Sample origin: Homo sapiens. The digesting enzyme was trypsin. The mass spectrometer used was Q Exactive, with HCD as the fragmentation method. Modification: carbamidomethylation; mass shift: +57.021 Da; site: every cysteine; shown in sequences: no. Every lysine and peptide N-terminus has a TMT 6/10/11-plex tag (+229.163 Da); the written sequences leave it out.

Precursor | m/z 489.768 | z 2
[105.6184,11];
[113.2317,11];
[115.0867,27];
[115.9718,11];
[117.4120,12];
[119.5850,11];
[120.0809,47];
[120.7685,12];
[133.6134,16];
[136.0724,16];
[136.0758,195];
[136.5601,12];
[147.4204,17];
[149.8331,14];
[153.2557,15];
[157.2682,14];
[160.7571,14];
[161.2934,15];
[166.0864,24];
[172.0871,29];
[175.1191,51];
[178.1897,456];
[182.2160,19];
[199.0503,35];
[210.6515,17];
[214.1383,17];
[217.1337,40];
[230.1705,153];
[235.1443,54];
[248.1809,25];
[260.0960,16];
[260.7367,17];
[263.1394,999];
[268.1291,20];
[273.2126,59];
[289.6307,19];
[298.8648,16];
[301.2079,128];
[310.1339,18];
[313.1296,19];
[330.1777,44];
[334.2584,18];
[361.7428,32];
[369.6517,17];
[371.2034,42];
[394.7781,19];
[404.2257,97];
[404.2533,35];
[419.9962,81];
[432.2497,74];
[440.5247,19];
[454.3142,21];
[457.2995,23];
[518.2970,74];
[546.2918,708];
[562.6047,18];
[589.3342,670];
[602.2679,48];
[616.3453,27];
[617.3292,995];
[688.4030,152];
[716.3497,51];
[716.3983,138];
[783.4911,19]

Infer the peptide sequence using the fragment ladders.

The precursor sits at m/z 489.768 with charge 2+, so the neutral mass is 977.521 Da.

b-ion ladder, read starting at the N-terminus, from a single proton (1.007):
b1 301.2079: +300.2006 = A with the terminal +229.16
b2 432.2497: +131.0418 = M
b(n) 546.2918: +114.0421 = a gap consistent with N, or G + G
b(n) 617.3292: +71.0374 = A
b(n) 716.3983: +99.0691 = V
The whole peptide (MH+ - H2O) lies 244.12 above the last b ion, matching possibly F + P, or L/I + M

The steps fix AM<gap 114.0421>AV<gap 244.12>, where a mass stands for residues that they leave open.

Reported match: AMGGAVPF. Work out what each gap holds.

114.0421: GG, 114.043 by calculation
244.12: PF, 244.121 by calculation
The whole peptide comes to 977.521 Da, against 977.521 measured.

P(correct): 0.98
Identified fragments: immonium F 120.0809, y1 166.0864, tag ion 230.1705, y2 263.1394, a1 273.2126, b1 301.2079, a2 404.2533, b2 432.2497, a4 518.2970, b4 546.2918, a5 589.3342, b5 617.3292, a6 688.4030, b6 716.3983